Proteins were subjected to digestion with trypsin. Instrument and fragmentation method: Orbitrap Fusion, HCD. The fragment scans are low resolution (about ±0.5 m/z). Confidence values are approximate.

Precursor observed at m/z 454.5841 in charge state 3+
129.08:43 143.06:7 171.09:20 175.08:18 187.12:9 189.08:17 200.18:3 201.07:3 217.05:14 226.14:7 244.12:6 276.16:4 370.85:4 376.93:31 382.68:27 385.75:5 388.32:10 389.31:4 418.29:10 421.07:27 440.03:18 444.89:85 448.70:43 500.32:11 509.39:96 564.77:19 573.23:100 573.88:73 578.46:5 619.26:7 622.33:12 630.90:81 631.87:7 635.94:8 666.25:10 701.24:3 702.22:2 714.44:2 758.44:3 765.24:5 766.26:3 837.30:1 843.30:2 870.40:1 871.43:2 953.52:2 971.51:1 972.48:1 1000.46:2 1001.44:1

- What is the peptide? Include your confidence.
  1. TDKEIRETLTR: confident, 99%

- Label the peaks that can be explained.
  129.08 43 none
143.06 7 none
171.09 20 none
175.08 18 y(1)
187.12 9 none
189.08 17 a(2)
200.18 3 none
201.07 3 none
217.05 14 b(2)
226.14 7 none
244.12 6 none
276.16 4 y(2)
370.85 4 none
376.93 31 none
382.68 27 y(9)+++
385.75 5 none
388.32 10 y(6)++
389.31 4 none
418.29 10 none
421.07 27 y(10)+++
440.03 18 none
444.89 85 y(7)++
448.70 43 parent-H2O+++
500.32 11 y(8)-H2O++
509.39 96 y(8)++
564.77 19 y(9)-NH3++ or y(9)-H2O++
573.23 100 y(9)++
573.88 73 none
578.46 5 none
619.26 7 y(5)
622.33 12 y(10)-NH3++ or y(10)-H2O++
630.90 81 y(10)++
631.87 7 none
635.94 8 none
666.25 10 none
701.24 3 none
702.22 2 none
714.44 2 none
758.44 3 y(6)-NH3
765.24 5 none
766.26 3 none
837.30 1 none
843.30 2 none
870.40 1 none
871.43 2 none
953.52 2 none
971.51 1 none
972.48 1 none
1000.46 2 none
1001.44 1 none

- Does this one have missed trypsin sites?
  n = 2; after K3 and R6.